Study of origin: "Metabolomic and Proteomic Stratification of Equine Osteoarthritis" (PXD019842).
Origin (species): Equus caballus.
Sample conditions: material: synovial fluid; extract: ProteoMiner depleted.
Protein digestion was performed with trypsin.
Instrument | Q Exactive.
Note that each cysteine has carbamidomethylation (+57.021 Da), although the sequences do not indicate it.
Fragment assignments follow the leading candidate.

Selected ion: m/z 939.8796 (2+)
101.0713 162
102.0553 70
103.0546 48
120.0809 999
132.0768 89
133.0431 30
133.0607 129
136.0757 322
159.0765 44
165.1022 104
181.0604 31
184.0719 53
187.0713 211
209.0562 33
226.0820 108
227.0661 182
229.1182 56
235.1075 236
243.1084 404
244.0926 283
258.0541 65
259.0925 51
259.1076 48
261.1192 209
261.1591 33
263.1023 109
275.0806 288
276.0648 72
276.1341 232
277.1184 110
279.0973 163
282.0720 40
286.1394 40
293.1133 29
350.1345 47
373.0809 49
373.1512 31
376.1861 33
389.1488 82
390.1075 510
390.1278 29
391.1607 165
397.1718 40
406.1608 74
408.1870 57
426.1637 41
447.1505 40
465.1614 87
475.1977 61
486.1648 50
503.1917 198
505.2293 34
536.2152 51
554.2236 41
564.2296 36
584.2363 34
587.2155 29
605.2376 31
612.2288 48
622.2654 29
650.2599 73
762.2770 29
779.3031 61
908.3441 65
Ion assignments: 133.0607 = y1 +N; 261.1192 = y2 +Q; 408.1870 = y3 +F; 275.0806 = b2 +NC; 390.1075 = b3 +D; 503.1917 = b4 +L; 650.2599 = b5 +F; 779.3031 = b6 +E; 908.3441 = b7 +E; 243.1084 = y2-H2O; 244.0926 = y2-NH3; 391.1607 = y3-NH3; 258.0541 = b2-NH3; 373.0809 = b3-NH3; 486.1648 = b4-NH3; 762.2770 = b6-NH3; 475.1977 = a4; 622.2654 = a5; 159.0765 = int GE-CO; 187.0713 = int GE; 229.1182 = int DL; 235.1075 = int DF-CO; 259.0925 = int EE; 259.1076 = int FE-H2O; 261.1591 = int LF; 263.1023 = int DF; 276.0648 = int CD; 276.1341 = int FQ; 277.1184 = int FE; 279.0973 = int YD; 286.1394 = int EVG; 293.1133 = int EY; 350.1345 = int GEY; 376.1861 = int DLF; 389.1488 = int CDL; 406.1608 = int FEE; 426.1637 = int YDF; 465.1614 = int GEYD; 505.2293 = int DLFE; 536.2152 = int CDLF; 554.2236 = int YDFQ; 101.0713 = immonium Q; 102.0553 = immonium E; 120.0809 = immonium F; 133.0431 = immonium C(cam); 136.0757 = immonium Y
Proposed sequence: NCDLFEEVGEYDFQN
Match confidence: 0.99
Alternatives: none
Share of listed intensity explained: 86%; Bonds covered: 9 of 14; Protein: Albumin (ALB, P35747); Protein positions: 414-428; Specificity: one end was not made by the enzyme; Residues whose order the peaks leave open: N1-C2, V8-D12